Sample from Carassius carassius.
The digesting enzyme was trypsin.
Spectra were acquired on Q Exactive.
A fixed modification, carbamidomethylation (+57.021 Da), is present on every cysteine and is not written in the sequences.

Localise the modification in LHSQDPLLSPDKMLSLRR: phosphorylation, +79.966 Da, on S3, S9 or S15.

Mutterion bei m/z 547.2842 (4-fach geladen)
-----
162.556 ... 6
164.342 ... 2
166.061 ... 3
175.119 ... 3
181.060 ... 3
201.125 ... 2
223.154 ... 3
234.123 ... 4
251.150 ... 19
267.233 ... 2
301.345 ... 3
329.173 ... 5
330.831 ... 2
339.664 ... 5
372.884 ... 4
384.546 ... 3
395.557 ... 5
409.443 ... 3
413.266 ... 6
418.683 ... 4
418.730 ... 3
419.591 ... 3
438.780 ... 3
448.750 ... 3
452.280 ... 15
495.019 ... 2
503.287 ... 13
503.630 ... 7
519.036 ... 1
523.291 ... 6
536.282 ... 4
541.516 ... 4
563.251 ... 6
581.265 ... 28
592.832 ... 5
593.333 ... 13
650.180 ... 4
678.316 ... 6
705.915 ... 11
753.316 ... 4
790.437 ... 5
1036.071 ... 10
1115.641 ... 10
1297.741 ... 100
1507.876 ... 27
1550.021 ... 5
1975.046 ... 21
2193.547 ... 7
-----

The signal assigned to b6++ at 339.664, b5+ at 581.265 and b6+ at 678.316 is compatible with S9 and not with S3. Compatible with y7++ at 452.280 and y9+ at 1115.641: S9. Not compatible: S15. The modification is located at S9, i.e. LHSQDPLLS(ph)PDKMLSLRR.

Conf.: 99%
Assigned peaks: 1297.741 -> y11-H3PO4+, 581.265 -> b5+, 1507.876 -> y13-H3PO4+, 1975.046 -> y17-H3PO4+, 251.150 -> b2+, 452.280 -> y7++, 705.915 -> y12-H3PO4++, 1115.641 -> y9+, 678.316 -> b6+, 563.251 -> b5-H2O+, 592.832 -> y10-H3PO4++, 339.664 -> b6++, 175.119 -> y1+, 223.154 -> a2+